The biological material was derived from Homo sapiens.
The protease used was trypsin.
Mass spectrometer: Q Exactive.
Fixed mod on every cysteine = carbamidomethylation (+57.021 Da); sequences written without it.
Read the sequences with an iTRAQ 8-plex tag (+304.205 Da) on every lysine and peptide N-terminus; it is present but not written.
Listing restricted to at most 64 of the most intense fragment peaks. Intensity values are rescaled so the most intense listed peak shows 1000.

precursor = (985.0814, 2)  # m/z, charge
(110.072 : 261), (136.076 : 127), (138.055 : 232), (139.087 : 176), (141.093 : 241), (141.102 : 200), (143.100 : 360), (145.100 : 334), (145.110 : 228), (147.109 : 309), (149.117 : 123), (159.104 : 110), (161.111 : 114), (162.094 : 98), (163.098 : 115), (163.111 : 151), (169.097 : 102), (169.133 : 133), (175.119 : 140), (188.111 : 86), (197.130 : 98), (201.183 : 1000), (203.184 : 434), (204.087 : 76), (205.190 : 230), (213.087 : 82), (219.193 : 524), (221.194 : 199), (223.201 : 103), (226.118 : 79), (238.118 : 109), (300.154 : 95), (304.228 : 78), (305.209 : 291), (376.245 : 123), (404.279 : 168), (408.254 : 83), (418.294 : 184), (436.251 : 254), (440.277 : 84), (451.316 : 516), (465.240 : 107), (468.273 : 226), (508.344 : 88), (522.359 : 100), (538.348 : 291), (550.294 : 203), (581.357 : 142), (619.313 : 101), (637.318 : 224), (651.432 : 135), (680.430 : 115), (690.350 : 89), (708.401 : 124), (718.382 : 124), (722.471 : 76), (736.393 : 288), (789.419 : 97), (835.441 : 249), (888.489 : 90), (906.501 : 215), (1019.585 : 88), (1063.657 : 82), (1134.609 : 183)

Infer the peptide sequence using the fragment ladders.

For precursor m/z 985.0814 and charge 2+: neutral mass 1968.148 Da.

y series from the C-terminal end, starting value H2O + H+ (19.018):
y1 451.316: +432.298 = K(+304.21)
y2 538.348: +87.032 = S
y3 651.432: +113.084 = L/I
y4 722.471: +71.039 = A
y(n) 1063.657: +341.186 = a gap, not read here
End of the y ladder to MH+: 905.50 = a gap, not read here

From the N-terminus, the b series, with one proton (1.007) as its origin:
b1 436.251: +435.244 = M with the terminal +304.21
b2 550.294: +114.043 = N
b(n) 736.393: +186.099 = a gap, perhaps W, or S + V
b(n) 906.501: +170.108 = a gap, perhaps A + V, or G + L/I
b(n) 1019.585: +113.084 = L/I
b(n) 1134.609: +115.024 = D

b 1134.609 plus y 722.471 differs from the neutral mass plus two protons by 113.08 = L/I

What the steps support is MN(186.099 Da)(170.108 Da)LDLALSK; they leave the rest open. Each L may be isoleucine.

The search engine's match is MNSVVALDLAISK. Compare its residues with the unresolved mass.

SV weighs 186.100, for the gap of 186.099.
VA weighs 170.106, for the gap of 170.108.
Calculated mass 1968.154 Da; observed 1968.148 Da.

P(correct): 0.99
Fragment annotation: 300.15 int ALD | 305.21 tag ion | 408.25 a_1+ | 436.25 b_1+ | 451.32 y_1+ | 538.35 y_2+ | 550.29 b_2+ | 619.31 b_3-H2O+ | 651.43 y_3+ | 708.40 a_4+ | 718.38 b_4-H2O+ | 722.47 y_4+ | 736.39 b_4+ | 888.49 b_6-H2O+ | 906.50 b_6+ | 1019.59 b_7+ | 1063.66 y_7+ | 1134.61 b_8+